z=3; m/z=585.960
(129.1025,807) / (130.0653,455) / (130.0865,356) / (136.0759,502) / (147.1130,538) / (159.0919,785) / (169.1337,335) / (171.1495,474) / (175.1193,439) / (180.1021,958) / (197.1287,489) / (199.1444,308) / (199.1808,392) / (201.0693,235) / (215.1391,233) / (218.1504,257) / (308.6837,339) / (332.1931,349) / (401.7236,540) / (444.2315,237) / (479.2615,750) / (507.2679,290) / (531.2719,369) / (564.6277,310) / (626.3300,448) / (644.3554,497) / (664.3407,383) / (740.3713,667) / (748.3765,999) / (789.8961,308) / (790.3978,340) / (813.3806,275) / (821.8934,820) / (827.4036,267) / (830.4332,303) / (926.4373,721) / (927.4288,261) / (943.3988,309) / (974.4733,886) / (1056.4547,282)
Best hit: LM[Oxidation]NRLWGENFFNAK
Confidence: 99%
Could also be: none
Mods: oxidation on M2 | Molecular formula: C80H118N22O21S | Explained intensity: 57% | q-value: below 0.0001 | From protein: Eukaryotic translation elongation factor 2 (eEF2, P13060) | Position in protein: 246-259 | Observed mass: 1754.858 Da | Stretches of unproven order: N3-R4
Fragment ions:
| m/z | ion |
|---|---|
| 129.10 | y(1)-18 |
| 130.09 | y(1)-17 |
| 147.11 | y(1) |
| 159.09 | imm W |
| 197.13 | b(2)-64 |
| 218.15 | y(2) |
| 332.19 | y(3) |
| 444.23 | b(7)^2+ |
| 479.26 | y(4) |
| 531.27 | b(4) |
| 564.63 | parent-64^3+ |
| 626.33 | y(5) |
| 644.36 | b(5) |
| 740.37 | y(6) |
| 748.38 | y(12)^2+ |
| 789.90 | y(13)-64^2+ |
| 790.40 | y(13)-64^2+ M+1 |
| 813.38 | y(13)-17^2+ |
| 821.89 | y(13)^2+ |
| 830.43 | b(6) |
| 926.44 | y(8) |

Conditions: The analysed material came from Drosophila melanogaster. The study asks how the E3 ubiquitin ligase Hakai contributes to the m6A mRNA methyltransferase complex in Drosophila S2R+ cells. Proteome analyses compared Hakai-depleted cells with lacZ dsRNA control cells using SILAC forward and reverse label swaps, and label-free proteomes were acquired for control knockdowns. S2R+ cells depleted by dsRNA over 6 days, MG132 for 6 h before RIPA lysis; SILAC heavy/light lysates mixed 1:1, in-gel trypsin digestion, C18 StageTips; LC-MS/MS on Q Exactive Plus, MaxQuant quantification. Experimental condition: strain: S2R+; material: cells; genotype: control knockdown (lacZ dsRNA). The peptides result from digestion with trypsin. These are HCD spectra acquired on Q Exactive Plus.